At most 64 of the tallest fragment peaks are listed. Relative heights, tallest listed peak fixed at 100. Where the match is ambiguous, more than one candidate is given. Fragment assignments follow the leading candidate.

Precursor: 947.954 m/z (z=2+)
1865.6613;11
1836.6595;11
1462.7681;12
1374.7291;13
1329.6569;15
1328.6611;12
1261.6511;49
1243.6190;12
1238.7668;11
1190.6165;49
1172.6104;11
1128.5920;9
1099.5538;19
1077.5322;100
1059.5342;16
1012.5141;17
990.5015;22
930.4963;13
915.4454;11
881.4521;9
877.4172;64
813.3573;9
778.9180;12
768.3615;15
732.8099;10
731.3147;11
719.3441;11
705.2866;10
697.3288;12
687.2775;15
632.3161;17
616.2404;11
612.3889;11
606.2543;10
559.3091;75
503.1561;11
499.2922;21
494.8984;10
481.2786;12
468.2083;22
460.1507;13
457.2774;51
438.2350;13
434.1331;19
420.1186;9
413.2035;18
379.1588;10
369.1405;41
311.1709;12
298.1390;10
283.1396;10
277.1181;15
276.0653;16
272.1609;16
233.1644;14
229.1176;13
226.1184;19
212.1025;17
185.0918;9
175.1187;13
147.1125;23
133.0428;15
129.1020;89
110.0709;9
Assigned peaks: y1 at 147.1125, y4 at 438.2350, y5 at 632.3161, y6 at 719.3441, y8 at 877.4172, y9 at 990.5015, y10 at 1077.5322, y11 at 1190.6165, y12 at 1261.6511, y13 at 1374.7291, b4 at 434.1331, b7 at 705.2866, y1-H2O at 129.1020, y11-H2O at 1172.6104, b5-H2O at 503.1561, b6-H2O at 616.2404, b7-H2O at 687.2775, int(SLA) at 272.1609, int(GC(+57.02)DS) at 420.1186, Imm-H at 110.0709, Imm-C(cam) at 133.0428
Putative IDs:
  TGC(+57.02)DSLAISIGTSH(+57.02)GAYK [75%]
Measured neutral mass: 1893.893 Da

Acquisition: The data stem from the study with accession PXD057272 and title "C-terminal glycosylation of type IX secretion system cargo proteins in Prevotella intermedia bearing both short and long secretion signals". The sample derives from Prevotella intermedia ATCC 25611 = DSM 20706. The protein sample was treated with trypsin for digestion. The peptides were measured on Orbitrap Fusion Lumos.